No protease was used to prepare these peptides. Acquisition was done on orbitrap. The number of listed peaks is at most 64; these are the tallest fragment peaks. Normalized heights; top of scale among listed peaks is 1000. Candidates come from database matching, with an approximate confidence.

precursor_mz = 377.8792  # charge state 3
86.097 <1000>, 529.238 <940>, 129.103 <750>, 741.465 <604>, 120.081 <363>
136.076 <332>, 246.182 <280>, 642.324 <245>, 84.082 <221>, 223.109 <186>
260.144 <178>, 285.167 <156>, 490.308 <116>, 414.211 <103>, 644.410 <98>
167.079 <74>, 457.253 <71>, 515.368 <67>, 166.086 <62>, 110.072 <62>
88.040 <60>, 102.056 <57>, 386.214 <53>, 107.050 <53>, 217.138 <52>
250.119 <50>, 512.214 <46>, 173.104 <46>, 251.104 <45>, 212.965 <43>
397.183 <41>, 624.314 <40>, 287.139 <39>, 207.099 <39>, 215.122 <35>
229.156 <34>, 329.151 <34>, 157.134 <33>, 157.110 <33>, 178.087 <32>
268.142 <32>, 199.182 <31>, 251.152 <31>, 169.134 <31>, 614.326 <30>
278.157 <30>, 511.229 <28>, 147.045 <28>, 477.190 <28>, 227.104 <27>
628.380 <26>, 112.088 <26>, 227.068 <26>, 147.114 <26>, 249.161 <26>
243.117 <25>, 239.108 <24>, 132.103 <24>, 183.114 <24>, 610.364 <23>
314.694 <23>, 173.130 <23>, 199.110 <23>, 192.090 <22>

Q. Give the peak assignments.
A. 246.182 = y2, 490.308 = y4, 285.167 = b2, 414.211 = b3, 529.238 = b4, 642.324 = b5, 229.156 = y2-NH3, 268.142 = b2-NH3, 397.183 = b3-NH3, 511.229 = b4-H2O, 512.214 = b4-NH3, 624.314 = b5-H2O, 386.214 = a3, 614.326 = a5, 260.144 = int. MK, 84.082 = imm(K-NH3), 86.097 = imm(L/I), 88.040 = imm(D), 102.056 = imm(E), 112.088 = imm(R-NH3)

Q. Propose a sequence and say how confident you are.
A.
1) RQEDLIMKV, probability 99%

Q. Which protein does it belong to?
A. Transcription initiation factor TFIID subunit 7 (TAF7, Q15545), residues 301 to 309.

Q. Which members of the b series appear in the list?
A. b2, b3, b4 and b5.

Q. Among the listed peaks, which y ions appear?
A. y2 and y4.